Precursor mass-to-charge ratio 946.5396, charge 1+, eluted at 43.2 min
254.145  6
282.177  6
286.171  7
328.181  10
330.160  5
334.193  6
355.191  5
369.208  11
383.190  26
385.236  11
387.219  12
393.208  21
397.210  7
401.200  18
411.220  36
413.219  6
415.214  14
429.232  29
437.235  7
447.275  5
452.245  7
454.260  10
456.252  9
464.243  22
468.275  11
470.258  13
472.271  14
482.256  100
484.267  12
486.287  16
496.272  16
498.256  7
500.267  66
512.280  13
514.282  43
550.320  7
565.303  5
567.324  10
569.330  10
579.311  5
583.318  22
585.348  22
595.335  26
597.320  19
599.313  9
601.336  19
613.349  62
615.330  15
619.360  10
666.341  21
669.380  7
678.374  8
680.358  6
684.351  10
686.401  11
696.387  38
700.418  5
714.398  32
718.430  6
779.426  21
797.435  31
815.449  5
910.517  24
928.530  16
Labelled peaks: [(482.256, "b5-H2O"), (500.267, "b5"), (613.349, "b6"), (696.387, "b7-H2O"), (411.220, "b4-H2O"), (714.398, "b7"), (797.435, "b8-H2O"), (429.232, "b4"), (595.335, "b6-H2O"), (585.348, "a6"), (928.530, "precursor-H2O"), (472.271, "a5"), (387.219, "int TALT"), (686.401, "a7"), (385.236, "int VTAL"), (619.360, "y6"), (328.181, "b3"), (286.171, "int TAL"), (334.193, "y3"), (718.430, "y7"), (700.418, "y7-H2O"), (815.449, "b8"), (447.275, "y4")]
Call: EVVTALTTL
How sure: high
Other contenders: none found
Modifications: none
Theoretical neutral mass: 945.5383 Da
Precursor mass error: -6.3 ppm
Protein: Cap-specific mRNA (nucleoside-2'-O-)-methyltransferase 2 (CMTR2, Q8IYT2)
Residues: 258-266
Protein's organism: Homo sapiens
Residues the ladder does not order: E1-V2

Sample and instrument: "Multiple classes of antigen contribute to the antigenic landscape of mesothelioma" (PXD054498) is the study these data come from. Taxonomy: Homo sapiens. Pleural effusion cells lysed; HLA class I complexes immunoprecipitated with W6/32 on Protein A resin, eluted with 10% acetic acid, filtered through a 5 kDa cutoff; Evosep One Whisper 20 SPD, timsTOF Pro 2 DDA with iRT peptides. Sample conditions: material: pleural effusion cells; clinical group: epithelioid malignant pleural mesothelioma; extract: HLA class I peptides (W6/32 immunoprecipitation). The peptides under study were measured in the absence of a protease digestion step. Instrument used: Bruker Daltonics timsTOF series.